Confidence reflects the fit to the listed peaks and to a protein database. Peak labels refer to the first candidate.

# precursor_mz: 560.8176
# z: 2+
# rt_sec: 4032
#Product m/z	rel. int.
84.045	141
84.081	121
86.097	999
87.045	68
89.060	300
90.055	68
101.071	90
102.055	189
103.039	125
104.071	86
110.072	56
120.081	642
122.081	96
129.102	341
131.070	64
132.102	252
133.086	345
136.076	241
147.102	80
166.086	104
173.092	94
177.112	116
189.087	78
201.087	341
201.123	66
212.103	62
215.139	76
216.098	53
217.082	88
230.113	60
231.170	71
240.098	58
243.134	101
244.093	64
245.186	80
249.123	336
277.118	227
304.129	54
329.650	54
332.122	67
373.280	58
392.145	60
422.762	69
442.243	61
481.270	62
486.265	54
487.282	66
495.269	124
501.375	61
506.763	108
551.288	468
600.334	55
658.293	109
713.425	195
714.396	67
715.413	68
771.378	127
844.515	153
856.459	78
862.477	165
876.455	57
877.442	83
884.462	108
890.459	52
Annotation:
132.102,y1
245.186,y2
373.280,y3
501.375,y4
844.515,y7
422.762,y7^2
487.282,y8^2
277.118,b2
392.145,b3
495.269,b8^2
486.265,b8-H2O^2
249.123,a2
84.045,imm E-H2O
84.081,imm K-NH3
86.097,imm L/I
102.055,imm E
120.081,imm F
Candidate: FEDEVKKLL (confidence 99%)
Formula: C52H85N11O16 | Calculated monoisotopic mass: 1119.6176 Da | Precursor error: +2.7 ppm | Intensity explained: 40% | Backbone bonds with an ion: 7 of 8 | From protein: eIF5-mimic protein 2 (BZW1, Q7L1Q6) | Location: 128-136 | Organism: Homo sapiens | Residues whose order the peaks leave open: E4-V5

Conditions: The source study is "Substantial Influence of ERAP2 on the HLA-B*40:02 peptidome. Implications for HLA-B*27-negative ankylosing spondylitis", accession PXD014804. The origin of the sample is Homo sapiens. Conditions of this sample: strain: HMy2.C1R transfected with HLA-B*40:02; material: B lymphoblastoid cells; extract: HLA class I-bound peptides (W6/32 immunoaffinity, acid elution). Digestion protocol: none (no protease). Measured on Q Exactive (HCD).